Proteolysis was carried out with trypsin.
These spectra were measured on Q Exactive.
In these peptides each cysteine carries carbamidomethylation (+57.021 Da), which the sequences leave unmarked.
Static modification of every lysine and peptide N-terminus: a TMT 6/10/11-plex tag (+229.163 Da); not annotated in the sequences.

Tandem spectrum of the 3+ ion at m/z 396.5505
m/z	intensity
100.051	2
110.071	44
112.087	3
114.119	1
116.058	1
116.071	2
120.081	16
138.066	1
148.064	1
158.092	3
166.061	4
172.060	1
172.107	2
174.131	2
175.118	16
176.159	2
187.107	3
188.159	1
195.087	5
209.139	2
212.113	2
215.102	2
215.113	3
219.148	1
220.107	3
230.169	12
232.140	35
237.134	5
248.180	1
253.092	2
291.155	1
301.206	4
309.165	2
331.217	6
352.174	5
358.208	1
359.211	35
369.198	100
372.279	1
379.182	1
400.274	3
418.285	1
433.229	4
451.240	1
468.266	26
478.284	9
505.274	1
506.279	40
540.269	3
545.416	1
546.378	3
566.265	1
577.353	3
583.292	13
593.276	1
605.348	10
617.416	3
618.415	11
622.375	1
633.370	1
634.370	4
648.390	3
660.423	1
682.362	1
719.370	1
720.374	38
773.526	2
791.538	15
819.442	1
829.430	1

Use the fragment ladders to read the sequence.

The neutral mass calculated from the precursor m/z 396.5505 and charge 3+ is 1186.630 Da.

y series, reading in from the C-terminus, initial value water plus a proton (19.018):
y1 175.118: +156.100 = R
y2 232.140: +57.022 = G
y3 369.198: +137.058 = H
y4 468.266: +99.068 = V
y5 583.292: +115.026 = D
y6 682.362: +99.070 = V
y7 829.430: +147.068 = F
Going from the last y ion to the whole peptide (MH+): 358.21 = E with the terminal +229.16

b ions: N-terminus first, starting mass one proton (1.007):
b1 359.211: +358.204 = E with the terminal +229.16
b2 506.279: +147.068 = F
b3 605.348: +99.069 = V
b4 720.374: +115.026 = D
b5 819.442: +99.068 = V
Beyond the last b ion, up to the whole peptide (MH+, less water): 350.18 = a gap that this step does not resolve

Spectrum assigned to EFVDVHGR (calc. 1186.630 Da).

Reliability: 0.99
Identified fragments: 369.198 y3, 110.071 imm H, 506.279 b2, 720.374 b4, 232.140 y2, 359.211 b1, 468.266 y4, 120.081 imm F, 175.118 y1, 583.292 y5, 230.169 tag ion, 605.348 b3, 478.284 a2, 331.217 a1, 237.134 internal-VH, 352.174 y3-17, 195.087 internal-HG, 158.092 y1-17, 215.113 y2-17, 187.107 internal-VD-28, 112.087 imm R-17, 577.353 a3, 209.139 internal-VH-28, 215.102 internal-VD, 829.430 y7, 682.362 y6, 451.240 y4-17, 566.265 y5-17, 819.442 b5